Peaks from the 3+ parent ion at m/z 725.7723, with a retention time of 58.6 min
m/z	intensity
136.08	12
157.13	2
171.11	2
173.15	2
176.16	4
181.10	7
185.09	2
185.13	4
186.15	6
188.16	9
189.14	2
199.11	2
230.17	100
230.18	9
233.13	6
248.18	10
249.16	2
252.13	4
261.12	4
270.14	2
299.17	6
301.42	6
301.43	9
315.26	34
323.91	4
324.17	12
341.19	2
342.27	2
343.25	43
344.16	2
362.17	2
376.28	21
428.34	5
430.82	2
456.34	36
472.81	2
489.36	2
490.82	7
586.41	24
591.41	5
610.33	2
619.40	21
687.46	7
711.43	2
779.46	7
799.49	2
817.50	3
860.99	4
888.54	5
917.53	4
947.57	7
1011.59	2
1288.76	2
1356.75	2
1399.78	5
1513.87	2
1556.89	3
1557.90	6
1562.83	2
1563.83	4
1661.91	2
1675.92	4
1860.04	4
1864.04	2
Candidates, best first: {"[+229.1629]-IIYPTAPSRPYTPLK[+229.1629]": "confident, 99%"}
PTMs: a TMT 6/10/11-plex tag on the N-terminus and a TMT 6/10/11-plex tag on K15
Formula: C98[13C]8H169N21[15N]2O25
Monoisotopic mass: 2174.2869 Da
Precursor error: +3.7 ppm
Share of listed intensity explained: 72%
Bond coverage: 10 of 14
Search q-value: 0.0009
Marked peaks: 136.08 imm. Y, 171.11 internal-PT-CO, 181.10 internal-PT-H2O, 185.09 internal-PS, 199.11 internal-PT, 230.17 tag ion, 233.13 internal-YP-CO, 252.13 internal-PTA-H2O, 261.12 internal-YP, 270.14 internal-PTA, 315.26 a1, 341.19 internal-PSR, 343.25 b1, 344.16 internal-YPT-H2O, 362.17 internal-YPT, 376.28 y1, 428.34 a2, 456.34 b2, 489.36 y2, 586.41 y3, 591.41 a3, 610.33 internal-PTAPSR, 619.40 b3, 687.46 y4, 799.49 b5-H2O, 817.50 b5, 888.54 b6, 947.57 y6, 1556.89 y12, 1557.90 y12+i

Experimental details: The analysed material came from Mus musculus. The sample: run type: fraction series; material: hippocampus; time: 12 months of age; extract: RIPA-insoluble fraction (8 M urea, 2% SDS); tmt mix: wild type and N40K transgenic; fraction: 36. Digestion: trypsin. Fragmentation: HCD; instrument: Q Exactive HF.